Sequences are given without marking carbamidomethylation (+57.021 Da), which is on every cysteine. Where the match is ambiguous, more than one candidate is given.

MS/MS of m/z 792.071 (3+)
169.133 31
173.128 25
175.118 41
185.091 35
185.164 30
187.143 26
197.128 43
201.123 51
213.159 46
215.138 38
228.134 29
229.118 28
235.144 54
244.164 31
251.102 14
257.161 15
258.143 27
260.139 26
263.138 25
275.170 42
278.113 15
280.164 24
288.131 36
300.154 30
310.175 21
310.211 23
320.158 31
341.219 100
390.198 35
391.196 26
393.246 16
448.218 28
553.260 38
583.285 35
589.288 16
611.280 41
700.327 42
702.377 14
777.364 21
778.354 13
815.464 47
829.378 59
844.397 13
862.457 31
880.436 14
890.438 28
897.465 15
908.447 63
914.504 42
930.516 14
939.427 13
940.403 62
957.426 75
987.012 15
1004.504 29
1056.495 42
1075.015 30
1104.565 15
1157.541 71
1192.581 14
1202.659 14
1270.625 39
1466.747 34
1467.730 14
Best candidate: VYGAGYPSLPVLTVQEFYDQK
Posterior probability: 99%
Formula: C112H164N24O33; Calculated mass: 2373.1893 Da; Backbone bonds with an ion: 14 of 20; Source protein: Immunoglobulin-binding protein 1 (100123895, A0A7M7G8Z2); Organism: Nasonia vitripennis; Precursor neutral mass: 2373.191 Da; Residues whose order the peaks leave open: V1-Y2, P7-L9, P10-V11, Q15-E16, Q20-K21
Peak annotations: 957.43 is y7, 1157.54 is y9, 908.45 is b9, 940.40 is y7-NH3, 235.14 is a2, 201.12 is internal-SL, 213.16 is internal-VL, 197.13 is internal-PV, 275.17 is y2, 700.33 is y5, 1056.50 is y8, 611.28 is b6, 1270.63 is y10, 215.14 is internal-LT, 553.26 is y4, 185.09 is internal-PS, 583.29 is a6, 390.20 is y3, 1466.75 is y12, 320.16 is b3, 169.13 is internal-PV-CO, 185.16 is internal-VL-CO, 228.13 is internal-VQ, 448.22 is b5, 890.44 is b9-H2O, 258.14 is y2-NH3, 391.20 is b4, 187.14 is internal-LT-CO, 173.13 is internal-SL-CO, 263.14 is b2, 310.21 is internal-LPV, 257.16 is y2-H2O, 1104.57 is b11

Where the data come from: The sample material stems from Nasonia vitripennis. Digestion protease: trypsin. The peptides were measured on Q Exactive HF.